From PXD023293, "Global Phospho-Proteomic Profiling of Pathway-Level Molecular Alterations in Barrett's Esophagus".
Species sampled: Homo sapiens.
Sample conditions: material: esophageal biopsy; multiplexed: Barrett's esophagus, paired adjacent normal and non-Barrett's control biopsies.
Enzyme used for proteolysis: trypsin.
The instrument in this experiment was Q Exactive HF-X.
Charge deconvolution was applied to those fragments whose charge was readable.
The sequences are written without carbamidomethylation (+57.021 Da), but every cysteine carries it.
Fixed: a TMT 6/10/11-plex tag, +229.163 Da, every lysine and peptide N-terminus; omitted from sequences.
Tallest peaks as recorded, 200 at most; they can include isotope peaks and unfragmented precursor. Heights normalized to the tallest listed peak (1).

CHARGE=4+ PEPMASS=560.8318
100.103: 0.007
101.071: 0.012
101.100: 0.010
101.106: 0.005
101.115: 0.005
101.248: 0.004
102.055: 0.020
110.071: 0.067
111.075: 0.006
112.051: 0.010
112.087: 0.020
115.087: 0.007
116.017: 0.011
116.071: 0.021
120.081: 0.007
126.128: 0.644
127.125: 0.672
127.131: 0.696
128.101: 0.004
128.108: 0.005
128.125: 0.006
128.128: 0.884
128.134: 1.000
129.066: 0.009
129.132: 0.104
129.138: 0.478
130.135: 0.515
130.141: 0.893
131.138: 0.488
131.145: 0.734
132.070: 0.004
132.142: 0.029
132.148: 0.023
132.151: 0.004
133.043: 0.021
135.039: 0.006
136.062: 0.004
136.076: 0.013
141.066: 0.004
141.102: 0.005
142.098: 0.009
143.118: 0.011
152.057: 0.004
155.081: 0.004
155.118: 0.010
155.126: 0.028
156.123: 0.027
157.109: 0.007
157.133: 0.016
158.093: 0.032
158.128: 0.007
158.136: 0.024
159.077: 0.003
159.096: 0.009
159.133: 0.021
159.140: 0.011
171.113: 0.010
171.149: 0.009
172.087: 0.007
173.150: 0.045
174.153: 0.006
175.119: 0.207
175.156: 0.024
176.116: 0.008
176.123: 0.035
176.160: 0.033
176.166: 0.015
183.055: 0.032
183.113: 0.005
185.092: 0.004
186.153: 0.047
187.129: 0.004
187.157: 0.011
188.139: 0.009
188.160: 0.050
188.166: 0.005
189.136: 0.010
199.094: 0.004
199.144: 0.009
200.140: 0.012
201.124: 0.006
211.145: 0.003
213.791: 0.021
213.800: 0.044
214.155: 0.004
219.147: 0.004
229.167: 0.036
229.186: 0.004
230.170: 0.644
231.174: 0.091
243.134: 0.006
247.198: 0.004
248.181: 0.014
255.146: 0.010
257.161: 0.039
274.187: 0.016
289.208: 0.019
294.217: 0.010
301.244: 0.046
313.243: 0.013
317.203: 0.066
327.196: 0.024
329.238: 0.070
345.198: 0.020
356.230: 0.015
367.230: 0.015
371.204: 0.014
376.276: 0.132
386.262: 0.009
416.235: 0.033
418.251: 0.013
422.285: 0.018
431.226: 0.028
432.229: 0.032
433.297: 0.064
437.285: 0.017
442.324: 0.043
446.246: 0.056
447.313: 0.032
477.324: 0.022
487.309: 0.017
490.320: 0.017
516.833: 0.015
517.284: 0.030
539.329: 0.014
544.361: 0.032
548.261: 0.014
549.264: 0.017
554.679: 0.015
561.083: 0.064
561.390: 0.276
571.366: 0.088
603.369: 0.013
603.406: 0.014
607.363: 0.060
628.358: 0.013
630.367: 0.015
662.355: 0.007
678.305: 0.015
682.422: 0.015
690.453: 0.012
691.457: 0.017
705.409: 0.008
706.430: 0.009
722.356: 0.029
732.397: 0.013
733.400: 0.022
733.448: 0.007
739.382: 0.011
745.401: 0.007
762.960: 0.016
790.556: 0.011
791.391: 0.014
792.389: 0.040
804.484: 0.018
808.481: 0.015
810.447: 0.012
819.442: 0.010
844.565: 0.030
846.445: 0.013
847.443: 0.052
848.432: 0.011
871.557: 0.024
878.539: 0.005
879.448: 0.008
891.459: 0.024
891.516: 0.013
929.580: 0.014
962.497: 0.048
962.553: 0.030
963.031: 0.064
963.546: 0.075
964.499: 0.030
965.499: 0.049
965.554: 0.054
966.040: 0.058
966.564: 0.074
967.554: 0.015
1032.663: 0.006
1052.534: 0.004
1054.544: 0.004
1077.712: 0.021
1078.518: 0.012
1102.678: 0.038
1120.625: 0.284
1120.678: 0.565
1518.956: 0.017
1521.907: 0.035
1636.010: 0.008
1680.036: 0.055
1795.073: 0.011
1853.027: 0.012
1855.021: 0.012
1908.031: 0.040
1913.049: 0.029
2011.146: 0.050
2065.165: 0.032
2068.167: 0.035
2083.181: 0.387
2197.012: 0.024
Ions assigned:
mz,ion
101.071,imm Q
102.055,imm E
120.081,imm F
126.128,tag reporter
127.125,tag reporter
127.131,tag reporter
128.125,tag reporter
128.128,tag reporter
128.134,tag reporter
129.132,tag reporter
129.138,tag reporter
130.135,tag reporter
130.141,tag reporter
131.138,tag reporter
131.145,tag reporter
132.142,tag reporter M+1
132.148,tag reporter M+1
230.170,tag ion
231.174,tag ion M+1
289.208,a1
317.203,b1
376.276,y1
418.251,a2
433.297,y2
446.246,b2
516.833,y5++
722.356,b4
790.556,y3
962.553,y10++
1032.663,y5
1518.956,y7
1795.073,y9
Top hit: SEFEKENQKGK (confidence 90%)
Mods: only the fixed ones; Chemical formula: C88[13C]16H170N20[15N]4O29; Theoretical neutral mass: 2239.2984 Da; Intensity explained: 63%; Protein: Early endosome antigen 1 (EEA1, Q15075); Residues: 874-884; Stretches of unproven order: F3-E4, K5-E6, N7-Q8